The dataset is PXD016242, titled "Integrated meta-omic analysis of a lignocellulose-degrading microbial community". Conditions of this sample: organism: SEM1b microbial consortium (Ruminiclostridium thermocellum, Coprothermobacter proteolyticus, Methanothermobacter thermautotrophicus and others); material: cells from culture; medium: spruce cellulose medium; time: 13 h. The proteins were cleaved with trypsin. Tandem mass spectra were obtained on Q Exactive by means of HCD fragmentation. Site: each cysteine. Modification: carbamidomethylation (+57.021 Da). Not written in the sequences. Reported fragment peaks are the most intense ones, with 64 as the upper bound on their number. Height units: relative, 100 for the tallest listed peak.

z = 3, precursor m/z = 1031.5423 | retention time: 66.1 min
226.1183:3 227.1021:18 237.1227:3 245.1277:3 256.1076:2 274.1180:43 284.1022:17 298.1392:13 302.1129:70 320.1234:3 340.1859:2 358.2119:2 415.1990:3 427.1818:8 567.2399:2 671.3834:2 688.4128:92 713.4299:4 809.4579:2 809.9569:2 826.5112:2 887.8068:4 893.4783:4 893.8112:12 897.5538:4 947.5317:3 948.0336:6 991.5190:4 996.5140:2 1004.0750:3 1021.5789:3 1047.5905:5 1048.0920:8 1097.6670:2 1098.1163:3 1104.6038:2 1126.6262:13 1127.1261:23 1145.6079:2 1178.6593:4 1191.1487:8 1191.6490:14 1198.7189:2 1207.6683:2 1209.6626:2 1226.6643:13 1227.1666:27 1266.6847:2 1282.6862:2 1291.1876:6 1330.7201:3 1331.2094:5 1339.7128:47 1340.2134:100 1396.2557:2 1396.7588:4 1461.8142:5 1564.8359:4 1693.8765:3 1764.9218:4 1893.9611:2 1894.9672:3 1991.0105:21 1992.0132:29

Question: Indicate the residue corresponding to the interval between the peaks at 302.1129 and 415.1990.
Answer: A gap of 113.0861 fits leucine or isoleucine (L/I), residue mass 113.0841.

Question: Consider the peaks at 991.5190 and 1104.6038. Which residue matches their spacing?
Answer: Gap: 113.0848 | Match: leucine or isoleucine (L/I) | Residue mass: 113.0841

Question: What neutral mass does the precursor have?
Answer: Evaluating 3 × (m/z − 1.00728) gives 3091.605 Da.

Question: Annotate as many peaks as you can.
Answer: int(PE) 227.1021 | int(PF) 245.1277 | a2 274.1180 | b2-H2O 284.1022 | int(PEA) 298.1392 | b2 302.1129 | int(IPE) 340.1859 | int(PFI) 358.2119 | b3 415.1990 | int(PEAE) 427.1818 | y6-NH3 671.3834 | y6 688.4128 | y14++ 809.4579 | y14++ M+1 809.9569 | y24+++ 893.4783 | y24+++ M+1 893.8112 | y16++ 947.5317 | y16++ M+1 948.0336 | y9 991.5190 | y17++ 1004.0750 | y18++ 1047.5905 | y18++ M+1 1048.0920 | y19++ 1098.1163 | y10 1104.6038 | y20++ 1126.6262 | y20++ M+1 1127.1261 | y21++ 1191.1487 | y21++ M+1 1191.6490 | y22++ 1226.6643 | y22++ M+1 1227.1666 | y23++ 1291.1876 | y24-NH3++ 1331.2094 | y24++ 1339.7128 | y24++ M+1 1340.2134 | y25++ 1396.2557 | y25++ M+1 1396.7588 | y13 1461.8142

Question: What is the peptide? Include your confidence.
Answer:
#1 DWIPEAEGTSLYIRPFIISTDPFLGVR, 0.99